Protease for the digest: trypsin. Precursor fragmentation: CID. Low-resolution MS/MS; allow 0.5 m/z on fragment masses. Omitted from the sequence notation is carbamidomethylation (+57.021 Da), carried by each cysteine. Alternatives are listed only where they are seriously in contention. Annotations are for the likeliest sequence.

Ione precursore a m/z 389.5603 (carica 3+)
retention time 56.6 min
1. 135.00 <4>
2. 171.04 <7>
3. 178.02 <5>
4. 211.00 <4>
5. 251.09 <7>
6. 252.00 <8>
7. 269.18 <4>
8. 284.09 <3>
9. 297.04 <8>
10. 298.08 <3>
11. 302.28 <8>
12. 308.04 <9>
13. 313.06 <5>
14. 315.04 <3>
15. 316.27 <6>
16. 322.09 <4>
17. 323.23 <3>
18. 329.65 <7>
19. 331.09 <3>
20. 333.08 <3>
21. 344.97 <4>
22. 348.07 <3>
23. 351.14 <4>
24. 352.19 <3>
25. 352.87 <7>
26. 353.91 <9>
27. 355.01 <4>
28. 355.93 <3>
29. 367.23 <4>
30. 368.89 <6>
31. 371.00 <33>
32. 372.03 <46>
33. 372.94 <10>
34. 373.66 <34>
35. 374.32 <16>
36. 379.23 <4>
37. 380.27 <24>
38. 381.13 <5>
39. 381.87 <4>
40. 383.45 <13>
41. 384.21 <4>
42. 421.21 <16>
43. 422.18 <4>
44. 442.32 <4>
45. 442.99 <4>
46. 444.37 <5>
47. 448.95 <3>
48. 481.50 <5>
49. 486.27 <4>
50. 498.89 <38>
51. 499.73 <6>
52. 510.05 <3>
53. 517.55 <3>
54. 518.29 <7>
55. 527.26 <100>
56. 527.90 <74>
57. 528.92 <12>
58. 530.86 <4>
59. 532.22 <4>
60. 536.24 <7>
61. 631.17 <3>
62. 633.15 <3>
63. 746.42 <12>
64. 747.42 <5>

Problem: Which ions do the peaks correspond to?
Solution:
y2 322.09
y4 536.24
y7(2+) 442.32
y8(2+) 498.89
y9(2+) 527.26
b2 171.04
b3 284.09
y6(2+) or b7(2+) 373.66
y3 or b4 421.21
y6 or b7 746.42
precursor-18(3+) 383.45

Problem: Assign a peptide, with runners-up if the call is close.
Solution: LGLHPLDVFR
Reliability: 0.99

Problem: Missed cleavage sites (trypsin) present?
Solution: None present.

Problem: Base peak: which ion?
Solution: m/z 527.26 is labelled y9(2+), which refers to the last 9 residues (GLHPLDVFR), charge 2+.

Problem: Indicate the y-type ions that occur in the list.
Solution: y2, y4, y7, y8 and y9.